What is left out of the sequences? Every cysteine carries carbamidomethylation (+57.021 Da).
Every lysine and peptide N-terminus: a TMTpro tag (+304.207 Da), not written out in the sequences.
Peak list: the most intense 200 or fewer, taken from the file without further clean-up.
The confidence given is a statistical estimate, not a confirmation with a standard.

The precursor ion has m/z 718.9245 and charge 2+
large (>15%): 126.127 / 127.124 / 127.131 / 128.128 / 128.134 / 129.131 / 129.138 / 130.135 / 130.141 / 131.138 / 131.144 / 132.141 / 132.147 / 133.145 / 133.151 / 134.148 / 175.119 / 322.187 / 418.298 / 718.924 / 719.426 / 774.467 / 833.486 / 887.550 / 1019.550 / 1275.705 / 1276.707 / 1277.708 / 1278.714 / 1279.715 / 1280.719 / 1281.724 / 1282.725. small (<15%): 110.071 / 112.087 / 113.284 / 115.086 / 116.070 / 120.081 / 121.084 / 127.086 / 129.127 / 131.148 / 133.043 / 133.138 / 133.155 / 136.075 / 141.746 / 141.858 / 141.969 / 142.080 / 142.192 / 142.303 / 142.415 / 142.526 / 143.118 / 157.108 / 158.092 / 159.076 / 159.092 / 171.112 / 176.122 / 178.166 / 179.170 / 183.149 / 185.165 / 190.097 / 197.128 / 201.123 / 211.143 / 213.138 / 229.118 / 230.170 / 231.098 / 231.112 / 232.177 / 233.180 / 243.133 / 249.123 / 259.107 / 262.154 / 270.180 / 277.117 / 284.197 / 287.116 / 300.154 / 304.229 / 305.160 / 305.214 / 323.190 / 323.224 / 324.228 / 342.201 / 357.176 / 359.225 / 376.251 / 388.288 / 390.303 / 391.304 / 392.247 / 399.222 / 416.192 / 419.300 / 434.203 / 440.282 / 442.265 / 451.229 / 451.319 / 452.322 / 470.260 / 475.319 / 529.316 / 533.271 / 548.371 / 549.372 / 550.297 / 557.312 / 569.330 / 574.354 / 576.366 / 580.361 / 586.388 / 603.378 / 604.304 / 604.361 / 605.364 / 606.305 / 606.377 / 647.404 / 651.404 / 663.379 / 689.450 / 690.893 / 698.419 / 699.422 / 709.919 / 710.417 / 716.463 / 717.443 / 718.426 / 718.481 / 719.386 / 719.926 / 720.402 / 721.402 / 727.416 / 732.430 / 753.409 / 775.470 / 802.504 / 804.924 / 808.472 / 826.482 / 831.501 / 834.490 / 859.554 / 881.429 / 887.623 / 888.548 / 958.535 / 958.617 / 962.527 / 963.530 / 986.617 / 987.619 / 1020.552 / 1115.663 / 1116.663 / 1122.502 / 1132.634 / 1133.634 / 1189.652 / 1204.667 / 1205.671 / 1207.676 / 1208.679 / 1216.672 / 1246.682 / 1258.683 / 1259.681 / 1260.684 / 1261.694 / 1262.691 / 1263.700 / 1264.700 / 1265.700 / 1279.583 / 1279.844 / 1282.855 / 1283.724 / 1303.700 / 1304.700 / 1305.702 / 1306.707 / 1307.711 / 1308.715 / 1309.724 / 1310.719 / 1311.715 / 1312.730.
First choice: LGELGLVEFR
Estimated confidence: 99%
Explained intensity: 66%
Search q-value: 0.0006
Protein: V-type proton ATPase 116 kDa subunit a 3 (TCIRG1, Q13488)
Location: 29-38
Peak annotations: 112.087 = Imm-R-NH3 | 120.081 = Imm-F | 121.084 = Imm-F isotope | 126.127 = tag reporter | 127.124 = tag reporter | 127.131 = tag reporter | 128.128 = tag reporter | 128.134 = tag reporter | 129.127 = tag reporter | 129.131 = tag reporter | 129.138 = tag reporter | 130.135 = tag reporter | 130.141 = tag reporter | 131.138 = tag reporter | 131.144 = tag reporter | 131.148 = tag reporter | 132.141 = tag reporter | 132.147 = tag reporter | 133.138 = tag reporter | 133.145 = tag reporter | 133.151 = tag reporter | 133.155 = tag reporter | 134.148 = tag reporter | 157.108 = y1-H2O | 158.092 = y1-NH3 | 175.119 = y1 | 176.122 = y1 isotope | 270.180 = internal GLV | 284.197 = internal LGL | 300.154 = internal GEL | 305.160 = y2-NH3 | 305.214 = cleaved tag | 322.187 = y2 | 323.190 = y2 isotope | 342.201 = internal LVE | 357.176 = internal GELG | 390.303 = a1 | 391.304 = a1 isotope | 399.222 = internal GLVE | 418.298 = b1 | 419.300 = b1 isotope | 434.203 = y3-NH3 | 451.229 = y3 | 475.319 = b2 | 533.271 = y4-NH3 | 550.297 = y4 | 576.366 = a3 | 604.361 = b3 | 605.364 = b3 isotope | 663.379 = y5 | 709.919 = precursor-H2O^2 | 710.417 = precursor-H2O^2 isotope | 718.924 = precursor^2 | 719.426 = precursor^2 isotope | 719.926 = precursor^2 2nd isotope | 774.467 = b5 | 775.470 = b5 isotope | 833.486 = y7 | 834.490 = y7 isotope | 859.554 = a6 | 887.550 = b6 | 888.548 = b6 isotope | 958.617 = a7 | 962.527 = y8 | 963.530 = y8 isotope | 986.617 = b7 | 987.619 = b7 isotope | 1019.550 = y9 | 1020.552 = y9 isotope | 1115.663 = b8 | 1116.663 = b8 isotope

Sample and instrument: Sample: Homo sapiens. Peptides were generated by digestion with trypsin. Measured on Orbitrap Exploris 480 (HCD).